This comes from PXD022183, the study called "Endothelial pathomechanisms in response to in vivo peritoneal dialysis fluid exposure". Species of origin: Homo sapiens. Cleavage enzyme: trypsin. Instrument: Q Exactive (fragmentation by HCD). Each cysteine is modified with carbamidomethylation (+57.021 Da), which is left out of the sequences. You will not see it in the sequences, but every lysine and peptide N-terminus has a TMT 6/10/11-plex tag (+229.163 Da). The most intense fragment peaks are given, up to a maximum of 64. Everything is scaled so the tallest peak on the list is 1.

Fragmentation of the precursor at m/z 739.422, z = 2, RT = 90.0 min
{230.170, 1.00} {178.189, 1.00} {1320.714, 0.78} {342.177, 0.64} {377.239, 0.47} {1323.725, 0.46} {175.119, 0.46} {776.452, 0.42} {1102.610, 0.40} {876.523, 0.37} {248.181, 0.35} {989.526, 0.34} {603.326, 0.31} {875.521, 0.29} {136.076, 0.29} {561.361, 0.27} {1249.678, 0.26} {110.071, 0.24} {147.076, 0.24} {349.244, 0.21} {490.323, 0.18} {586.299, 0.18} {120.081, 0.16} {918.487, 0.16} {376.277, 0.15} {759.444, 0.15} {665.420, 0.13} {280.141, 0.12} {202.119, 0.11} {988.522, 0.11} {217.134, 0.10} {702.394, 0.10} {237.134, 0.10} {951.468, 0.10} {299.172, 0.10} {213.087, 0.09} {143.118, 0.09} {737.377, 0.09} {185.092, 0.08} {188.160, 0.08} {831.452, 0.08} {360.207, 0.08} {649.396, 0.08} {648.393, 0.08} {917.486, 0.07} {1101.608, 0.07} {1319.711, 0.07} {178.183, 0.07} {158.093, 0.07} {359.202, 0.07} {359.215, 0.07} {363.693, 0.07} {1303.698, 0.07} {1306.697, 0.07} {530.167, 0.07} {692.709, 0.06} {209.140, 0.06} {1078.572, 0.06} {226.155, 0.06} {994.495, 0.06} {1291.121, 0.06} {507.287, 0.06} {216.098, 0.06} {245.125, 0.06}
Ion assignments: 120.081 is immonium F; 158.093 is y1-NH3; 175.119 is y1; 230.170 is intact tag; 245.125 is y2-NH3; 342.177 is y3-NH3; 349.244 is a1; 359.202 is y3; 377.239 is b1; 490.323 is b2; 561.361 is b3; 586.299 is y5-NH3; 603.326 is y5; 648.393 is b4; 702.394 is y6; 776.452 is b5; 875.521 is b6; 917.486 is y8; 988.522 is y9; 1101.608 is y10; 1102.610 is b8-NH3
Peptide: FLASQVPFPSR, probability 99%
Calculated monoisotopic mass: 1476.8292 Da
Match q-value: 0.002
Protein match: 3-hydroxyacyl-CoA dehydrogenase type-2 (HSD17B10, Q99714)
Measured neutral mass: 1476.829 Da